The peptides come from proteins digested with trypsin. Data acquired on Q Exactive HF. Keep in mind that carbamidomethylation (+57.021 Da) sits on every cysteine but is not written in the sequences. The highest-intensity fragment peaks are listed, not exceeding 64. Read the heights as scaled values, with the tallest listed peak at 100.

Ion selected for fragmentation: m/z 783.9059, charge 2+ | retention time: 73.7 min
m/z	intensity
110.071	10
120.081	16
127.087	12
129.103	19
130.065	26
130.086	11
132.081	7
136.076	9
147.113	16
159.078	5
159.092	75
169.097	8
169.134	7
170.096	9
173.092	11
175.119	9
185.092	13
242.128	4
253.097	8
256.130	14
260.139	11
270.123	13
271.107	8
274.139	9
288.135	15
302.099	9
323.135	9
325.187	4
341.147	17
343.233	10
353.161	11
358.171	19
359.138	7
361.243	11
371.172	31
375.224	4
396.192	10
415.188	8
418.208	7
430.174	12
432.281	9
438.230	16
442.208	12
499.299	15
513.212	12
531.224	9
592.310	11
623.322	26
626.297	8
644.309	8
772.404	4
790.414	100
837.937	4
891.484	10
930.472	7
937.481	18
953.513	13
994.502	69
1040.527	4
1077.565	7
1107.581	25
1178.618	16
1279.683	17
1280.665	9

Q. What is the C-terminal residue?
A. The residue is lysine (K).

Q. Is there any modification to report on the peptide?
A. Negative.

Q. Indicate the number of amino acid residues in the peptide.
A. Residue count: 14.

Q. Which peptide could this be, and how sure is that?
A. WTTALGFPTCATLK
Estimated confidence: 99%

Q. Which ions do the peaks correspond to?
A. {"790.414": "y7", "159.092": "W immonium", "994.502": "y9", "371.172": "b3-H2O", "1107.581": "y10", "129.103": "y1-H2O", "937.481": "y8", "1279.683": "y12", "1178.618": "y11", "147.113": "y1", "120.081": "F immonium", "288.135": "b2", "256.130": "internal TTA-H2O", "270.123": "b2-H2O", "430.174": "internal PTCA", "442.208": "b4-H2O", "592.310": "y5", "173.092": "internal TA", "130.086": "y1-NH3", "361.243": "y3", "260.139": "a2", "343.233": "y3-H2O", "531.224": "internal PTCAT", "274.139": "internal TTA", "432.281": "y4", "644.309": "internal PTCATL", "359.138": "internal PTC", "772.404": "y7-H2O"}

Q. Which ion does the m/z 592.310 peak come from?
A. The identity of the m/z 592.310 peak is y5: the last 5 residues (CATLK), charge 1+.